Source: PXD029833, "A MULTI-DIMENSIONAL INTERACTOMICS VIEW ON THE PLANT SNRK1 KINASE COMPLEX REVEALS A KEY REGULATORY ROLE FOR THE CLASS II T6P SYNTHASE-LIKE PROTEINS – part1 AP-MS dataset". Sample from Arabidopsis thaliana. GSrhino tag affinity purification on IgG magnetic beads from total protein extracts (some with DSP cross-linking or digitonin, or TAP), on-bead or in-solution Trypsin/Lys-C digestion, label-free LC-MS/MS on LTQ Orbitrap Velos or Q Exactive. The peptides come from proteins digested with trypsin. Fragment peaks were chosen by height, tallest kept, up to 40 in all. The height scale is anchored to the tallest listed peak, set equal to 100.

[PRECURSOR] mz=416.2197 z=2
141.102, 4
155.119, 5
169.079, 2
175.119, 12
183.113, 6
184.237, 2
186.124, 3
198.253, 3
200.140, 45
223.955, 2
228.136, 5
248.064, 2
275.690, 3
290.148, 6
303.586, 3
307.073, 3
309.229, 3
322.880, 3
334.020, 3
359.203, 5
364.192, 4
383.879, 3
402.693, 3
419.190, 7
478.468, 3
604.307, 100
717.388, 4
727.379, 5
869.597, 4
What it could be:
- NIGKEDR - very strong
PTMs: none
Formula: C33H58N12O13
Intensity explained: 74%
Residues whose order the peaks leave open: G3-K4
Marked peaks:
141.102, 4 "?"
155.119, 5 "?"
169.079, 2 "?"
175.119, 12 "y1"
183.113, 6 "?"
184.237, 2 "?"
186.124, 3 "int(GK)"
198.253, 3 "?"
200.140, 45 "a2"
223.955, 2 "?"
228.136, 5 "b2"
248.064, 2 "?"
275.690, 3 "?"
290.148, 6 "y2"
303.586, 3 "?"
307.073, 3 "?"
309.229, 3 "?"
322.880, 3 "?"
334.020, 3 "?"
359.203, 5 "y6 2+"
364.192, 4 "?"
383.879, 3 "?"
402.693, 3 "?"
419.190, 7 "y3"
478.468, 3 "?"
604.307, 100 "y5"
717.388, 4 "y6"
727.379, 5 "?"
869.597, 4 "?"